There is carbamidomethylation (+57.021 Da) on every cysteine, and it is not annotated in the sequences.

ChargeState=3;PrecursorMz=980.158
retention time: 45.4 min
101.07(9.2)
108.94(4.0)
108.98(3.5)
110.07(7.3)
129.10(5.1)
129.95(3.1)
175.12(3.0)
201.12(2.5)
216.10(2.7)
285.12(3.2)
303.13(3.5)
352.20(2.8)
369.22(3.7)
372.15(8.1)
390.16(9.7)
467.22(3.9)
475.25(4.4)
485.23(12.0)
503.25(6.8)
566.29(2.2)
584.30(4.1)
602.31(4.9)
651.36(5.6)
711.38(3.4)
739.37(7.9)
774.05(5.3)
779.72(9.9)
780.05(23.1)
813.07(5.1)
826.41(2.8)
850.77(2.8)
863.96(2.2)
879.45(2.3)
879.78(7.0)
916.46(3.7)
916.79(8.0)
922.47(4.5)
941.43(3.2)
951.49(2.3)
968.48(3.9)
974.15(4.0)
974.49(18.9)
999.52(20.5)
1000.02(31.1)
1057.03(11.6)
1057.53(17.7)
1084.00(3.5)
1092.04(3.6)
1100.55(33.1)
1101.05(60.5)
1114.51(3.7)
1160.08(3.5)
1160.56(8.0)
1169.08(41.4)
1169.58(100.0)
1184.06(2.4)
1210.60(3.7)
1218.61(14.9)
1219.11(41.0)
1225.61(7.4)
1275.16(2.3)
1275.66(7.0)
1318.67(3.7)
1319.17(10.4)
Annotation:
y1+ 175.12
y3+ 369.22
y6+ 651.36
y17++ 999.52
y18++ 1057.03
y19++ 1100.55
y20++ 1169.08
y21++ 1218.61
y22++ 1275.16
y23++ 1318.67
y23+++ 879.45
b3+ 303.13
b4+ 390.16
b5+ 503.25
b6+ 602.31
b7+ 739.37
b8+ 826.41
b9+ 941.43
y3-NH3+ 352.20
y19-NH3++ 1092.04
y20-H2O++ 1160.08
y20-NH3++ 1160.56
b3-H2O+ 285.12
b4-H2O+ 372.15
b5-H2O+ 485.23
b6-H2O+ 584.30
a5+ 475.25
a7+ 711.38
precursor-H2O+++ 974.15
precursor-NH3+++ 974.49
Q immonium 101.07
H immonium 110.07
y23+++ M+1 879.78
y17++ M+1 1000.02
y18++ M+1 1057.53
y19++ M+1 1101.05
y20++ M+1 1169.58
y21++ M+1 1219.11
y23++ M+1 1319.17
Assignment: SSQSLVHSDGNTYLSWLQQRPGQPPR 90%
Intensity explained: 81% | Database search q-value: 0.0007 | Order not shown by the fragments: S1-Q3, G10-R20, P21-Q23

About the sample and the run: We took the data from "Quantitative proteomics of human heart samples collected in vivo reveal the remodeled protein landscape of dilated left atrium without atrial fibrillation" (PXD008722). In terms of species, the sample is from Homo sapiens. Conditions of this sample: material: right atrium biopsy; clinical group: mitral valve regurgitation; fraction: 5. The digest was prepared with trypsin. Spectra from Q Exactive, fragmentation method HCD.